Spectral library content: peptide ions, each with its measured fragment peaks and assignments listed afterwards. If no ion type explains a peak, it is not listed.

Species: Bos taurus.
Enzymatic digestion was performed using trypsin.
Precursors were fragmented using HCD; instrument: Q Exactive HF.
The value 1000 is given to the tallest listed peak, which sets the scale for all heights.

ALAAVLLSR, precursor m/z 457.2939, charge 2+
729.459; 1000 y7
157.134; 706 a2
185.164; 688 internal VL-CO
185.129; 520 b2
658.421; 406 y6
173.128; 405 internal LS-CO
213.159; 321 internal VL
488.317; 298 y4
175.119; 288 y1
587.387; 287 y5
256.166; 264 b3
227.175; 191 internal LL
327.203; 150 b4
375.236; 115 y3
201.125; 101 internal LS
242.151; 86 internal AAV
Assignment confidence: 99%